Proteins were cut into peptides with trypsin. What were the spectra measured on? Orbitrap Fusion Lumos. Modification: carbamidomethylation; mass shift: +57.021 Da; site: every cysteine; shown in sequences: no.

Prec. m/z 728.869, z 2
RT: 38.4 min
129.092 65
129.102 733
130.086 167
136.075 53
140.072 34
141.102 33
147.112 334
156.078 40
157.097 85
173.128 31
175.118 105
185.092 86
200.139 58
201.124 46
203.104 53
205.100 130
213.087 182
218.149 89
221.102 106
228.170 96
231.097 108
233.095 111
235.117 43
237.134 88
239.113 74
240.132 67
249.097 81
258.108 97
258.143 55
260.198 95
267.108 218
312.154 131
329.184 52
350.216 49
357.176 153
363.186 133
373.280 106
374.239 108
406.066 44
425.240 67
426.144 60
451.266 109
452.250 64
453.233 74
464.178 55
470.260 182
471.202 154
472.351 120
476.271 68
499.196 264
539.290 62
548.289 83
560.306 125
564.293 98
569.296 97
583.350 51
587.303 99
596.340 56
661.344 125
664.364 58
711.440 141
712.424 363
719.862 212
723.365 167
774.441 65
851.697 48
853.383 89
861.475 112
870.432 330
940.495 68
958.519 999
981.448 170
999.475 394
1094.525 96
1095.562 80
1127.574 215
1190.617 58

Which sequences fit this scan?
#1 ETVKEFYGENIK (very high)

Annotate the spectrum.
y1-18 (129.10); y8 (999.48); y1 (147.11); y7 (870.43); y9 (1127.57); parent-18^2+ (719.86); b2-18 (213.09); y1-17 (130.09); y6 (723.37); internal-ENI (357.18); b3-18 (312.15); y5 (560.31); y3 (374.24); b2 (231.10); b5 (587.30); y9^2+ (564.29); b5-18 (569.30); y2 (260.20); internal-YGEN (464.18); imm(Y) (136.08); a2 (203.10)

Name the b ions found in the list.
b2 and b5.